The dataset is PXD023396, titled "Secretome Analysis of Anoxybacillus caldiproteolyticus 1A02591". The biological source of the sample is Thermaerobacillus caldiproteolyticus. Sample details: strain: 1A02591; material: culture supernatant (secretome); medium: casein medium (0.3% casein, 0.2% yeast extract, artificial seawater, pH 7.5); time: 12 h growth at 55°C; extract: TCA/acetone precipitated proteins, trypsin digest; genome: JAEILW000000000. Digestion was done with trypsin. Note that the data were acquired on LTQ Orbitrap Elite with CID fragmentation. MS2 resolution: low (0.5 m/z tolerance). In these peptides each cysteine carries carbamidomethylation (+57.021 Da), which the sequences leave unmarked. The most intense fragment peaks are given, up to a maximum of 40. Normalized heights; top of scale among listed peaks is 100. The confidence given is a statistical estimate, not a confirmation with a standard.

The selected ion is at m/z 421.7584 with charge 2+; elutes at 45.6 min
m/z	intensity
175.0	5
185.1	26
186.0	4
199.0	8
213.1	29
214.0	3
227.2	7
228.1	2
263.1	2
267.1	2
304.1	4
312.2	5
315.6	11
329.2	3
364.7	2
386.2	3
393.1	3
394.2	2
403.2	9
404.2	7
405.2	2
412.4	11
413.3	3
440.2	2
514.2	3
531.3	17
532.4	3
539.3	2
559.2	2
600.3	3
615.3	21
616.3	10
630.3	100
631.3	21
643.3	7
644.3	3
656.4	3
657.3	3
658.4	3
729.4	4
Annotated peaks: 175.0 y1 | 185.1 a2 | 213.1 b2 | 304.1 y2 | 312.2 b3 | 315.6 y5++ | 386.2 y3-NH3 | 403.2 y3 | 440.2 b4 | 514.2 y4-NH3 | 531.3 y4 | 532.4 y4 13C | 539.3 b5 | 630.3 y5 | 631.3 y5 13C | 729.4 y6
First choice: IVVQVER 99%
Modified residues: none | Molecular formula: C37H67N11O11 | Error: +0.1 ppm | Explained intensity: 67% | Source protein: Spore coat protein E (HNR31_003393, A0A7V9Z9J1) | Protein positions: 126-132 | Stretches of unproven order: none